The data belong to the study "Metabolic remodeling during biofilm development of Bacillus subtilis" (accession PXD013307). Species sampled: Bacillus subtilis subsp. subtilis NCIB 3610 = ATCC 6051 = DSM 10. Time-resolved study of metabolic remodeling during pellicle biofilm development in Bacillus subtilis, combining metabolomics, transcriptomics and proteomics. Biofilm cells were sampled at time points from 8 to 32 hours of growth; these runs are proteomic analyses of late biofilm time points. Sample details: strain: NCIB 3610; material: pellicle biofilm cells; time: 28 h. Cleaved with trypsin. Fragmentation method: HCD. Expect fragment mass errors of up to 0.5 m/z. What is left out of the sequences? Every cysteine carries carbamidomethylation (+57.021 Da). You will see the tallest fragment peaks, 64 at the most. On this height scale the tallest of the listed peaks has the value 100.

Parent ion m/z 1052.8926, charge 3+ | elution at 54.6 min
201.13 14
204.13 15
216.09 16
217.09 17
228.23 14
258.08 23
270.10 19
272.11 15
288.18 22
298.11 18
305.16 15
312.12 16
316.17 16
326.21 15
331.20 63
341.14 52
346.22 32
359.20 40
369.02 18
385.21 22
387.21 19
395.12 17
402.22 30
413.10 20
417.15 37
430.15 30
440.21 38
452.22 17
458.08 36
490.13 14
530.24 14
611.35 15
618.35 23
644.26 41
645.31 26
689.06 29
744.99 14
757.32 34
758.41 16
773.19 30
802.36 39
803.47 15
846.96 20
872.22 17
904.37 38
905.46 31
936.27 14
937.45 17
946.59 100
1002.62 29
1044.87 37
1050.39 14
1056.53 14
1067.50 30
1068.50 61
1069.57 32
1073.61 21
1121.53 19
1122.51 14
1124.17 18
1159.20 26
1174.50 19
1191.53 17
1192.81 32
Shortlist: {"AADTVINGVARPIDIGQVNGQYFINIAGGGR": "90%"}
Modifications: none
Molecular formula: C138H222N42O43
Calculated monoisotopic mass: 3155.6476 Da
Mass error: +2.7 ppm
Matched intensity: 33%
Bond coverage: 12 of 30
Neutral mass: 3155.656 Da
Marked peaks:
* 346.22 = y4
* 417.15 = y5
* 530.24 = y6
* 644.26 = y7
* 757.32 = y8
* 904.37 = y9
* 1067.50 = y10
* 1044.87 = y20++
* 258.08 = b3
* 359.20 = b4
* 458.08 = b5
* 1068.50 = b11
* 846.96 = b17++
* 272.11 = y3-NH3
* 744.99 = b15-H2O++
* 1191.53 = b23-H2O++
* 758.41 = y8 isotope
* 1069.57 = b11 isotope